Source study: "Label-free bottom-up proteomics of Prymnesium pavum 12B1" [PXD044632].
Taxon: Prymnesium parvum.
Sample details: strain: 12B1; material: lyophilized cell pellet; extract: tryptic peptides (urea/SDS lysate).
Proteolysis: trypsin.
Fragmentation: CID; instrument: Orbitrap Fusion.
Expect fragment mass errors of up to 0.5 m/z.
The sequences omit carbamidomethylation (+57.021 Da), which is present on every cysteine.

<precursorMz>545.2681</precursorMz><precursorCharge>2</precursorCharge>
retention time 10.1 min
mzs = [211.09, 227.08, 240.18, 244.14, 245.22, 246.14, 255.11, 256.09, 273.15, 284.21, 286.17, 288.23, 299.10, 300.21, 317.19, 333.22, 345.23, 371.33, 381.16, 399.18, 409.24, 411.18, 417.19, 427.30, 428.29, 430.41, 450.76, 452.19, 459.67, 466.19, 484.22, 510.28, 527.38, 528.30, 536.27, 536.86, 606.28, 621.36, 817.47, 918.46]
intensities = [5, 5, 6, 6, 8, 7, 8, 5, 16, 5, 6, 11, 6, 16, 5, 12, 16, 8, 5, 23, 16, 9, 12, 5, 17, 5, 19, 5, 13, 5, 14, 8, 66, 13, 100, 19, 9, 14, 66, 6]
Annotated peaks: 484.22 = y4+ | 621.36 = y5+ +H | 817.47 = y7+ +PV | 409.24 = y7++ | 918.46 = y8+ +T | 273.15 = b3+ +GNT | 606.28 = b6+ +PVH | 466.19 = y4-H2O+ | 450.76 = y8-H2O++ | 255.11 = b3-H2O+ | 452.19 = b5-NH3+ | 245.22 = a3+ | 536.27 = prec-H2O++
Candidates:
1) GNTPVHSYSK: secure
Elemental formula: C47H72N14O16
Theoretical neutral mass: 1088.5251 Da
Share of listed intensity explained: 48%
Bond coverage: 4 of 9
Order taken from the database: G1-N2, P4-V5, S7-K10